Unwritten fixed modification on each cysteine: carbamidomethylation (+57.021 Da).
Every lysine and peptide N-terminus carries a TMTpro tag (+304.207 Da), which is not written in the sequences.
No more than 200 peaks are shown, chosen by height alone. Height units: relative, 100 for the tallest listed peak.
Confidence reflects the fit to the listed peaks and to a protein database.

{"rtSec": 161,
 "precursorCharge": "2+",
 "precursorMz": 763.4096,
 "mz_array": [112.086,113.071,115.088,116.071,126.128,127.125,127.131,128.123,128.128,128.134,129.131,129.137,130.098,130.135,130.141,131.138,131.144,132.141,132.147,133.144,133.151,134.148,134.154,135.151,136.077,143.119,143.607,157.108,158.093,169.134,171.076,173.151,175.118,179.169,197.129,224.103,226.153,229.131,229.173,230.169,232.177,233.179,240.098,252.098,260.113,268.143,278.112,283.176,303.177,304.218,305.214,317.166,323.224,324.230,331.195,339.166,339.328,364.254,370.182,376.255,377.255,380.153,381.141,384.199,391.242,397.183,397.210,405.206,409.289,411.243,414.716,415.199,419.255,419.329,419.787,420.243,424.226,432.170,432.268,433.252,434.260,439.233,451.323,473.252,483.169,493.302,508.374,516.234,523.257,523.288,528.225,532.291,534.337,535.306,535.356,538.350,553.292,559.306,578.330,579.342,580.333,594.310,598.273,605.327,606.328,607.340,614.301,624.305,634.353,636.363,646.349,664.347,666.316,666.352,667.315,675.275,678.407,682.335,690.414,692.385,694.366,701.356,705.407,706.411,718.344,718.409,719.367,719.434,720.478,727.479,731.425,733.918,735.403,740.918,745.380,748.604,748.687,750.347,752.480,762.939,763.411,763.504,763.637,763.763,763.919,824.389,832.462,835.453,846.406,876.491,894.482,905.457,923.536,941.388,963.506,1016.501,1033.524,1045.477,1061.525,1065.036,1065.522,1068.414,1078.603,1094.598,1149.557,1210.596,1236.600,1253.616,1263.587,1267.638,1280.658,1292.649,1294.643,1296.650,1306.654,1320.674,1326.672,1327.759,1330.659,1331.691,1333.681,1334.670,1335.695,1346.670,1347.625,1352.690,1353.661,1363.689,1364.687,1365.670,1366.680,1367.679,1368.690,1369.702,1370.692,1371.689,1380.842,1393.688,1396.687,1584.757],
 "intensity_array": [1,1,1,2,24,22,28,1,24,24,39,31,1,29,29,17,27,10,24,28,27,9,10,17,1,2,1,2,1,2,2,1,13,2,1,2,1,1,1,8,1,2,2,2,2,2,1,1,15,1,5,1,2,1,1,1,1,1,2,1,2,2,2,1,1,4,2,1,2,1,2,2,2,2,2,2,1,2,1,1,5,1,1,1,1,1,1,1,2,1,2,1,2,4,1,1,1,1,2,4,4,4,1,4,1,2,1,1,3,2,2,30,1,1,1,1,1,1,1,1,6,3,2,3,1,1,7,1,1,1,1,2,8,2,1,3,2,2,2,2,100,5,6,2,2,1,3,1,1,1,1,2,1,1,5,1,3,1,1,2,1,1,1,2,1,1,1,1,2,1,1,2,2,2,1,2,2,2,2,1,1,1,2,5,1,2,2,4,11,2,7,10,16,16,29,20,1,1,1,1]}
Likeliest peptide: STSNISSLEGAR [99%]
Chemical formula: C56[13C]7H109N17[15N]2O24 | Calculated mass: 1524.8068 Da | Explained intensity: 59% | Organism: Homo sapiens | Observed mass: 1524.805 Da | Termini: one end was not made by the enzyme | Order not fixed by the main ion series: S1-T2, S3-N4, S7-L8
Fragment assignments:
112.086	imm(R-NH3)
126.128	reporter ion
127.125	reporter ion
127.131	reporter ion
128.123	reporter ion
128.128	reporter ion
128.134	reporter ion
129.131	reporter ion
129.137	reporter ion
130.135	reporter ion
130.141	reporter ion
131.138	reporter ion
131.144	reporter ion
132.141	reporter ion
132.147	reporter ion
133.144	reporter ion
133.151	reporter ion
134.148	reporter ion
134.154	reporter ion
135.151	reporter ion
157.108	y1-H2O
158.093	y1-NH3
175.118	y1
229.131	y2-NH3
303.177	y3
305.214	cleaved tag
364.254	a1
694.366	b4
701.356	y7-H2O
719.367	y7
763.411	prec++
894.482	b6
963.506	b7-H2O
1016.501	y10-NH3
1033.524	y10
1094.598	b8
1280.658	b10
1333.681	b11-H2O
1334.670	b11-NH3

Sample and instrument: Organism(s): Homo sapiens. Recorded for this sample: run type: fraction series; material: spinal cord tissue; extract: high-pH reversed-phase peptide fraction; fraction: 58. The peptides come from proteins digested with trypsin. MS/MS on Orbitrap Astral, fragmentation by HCD.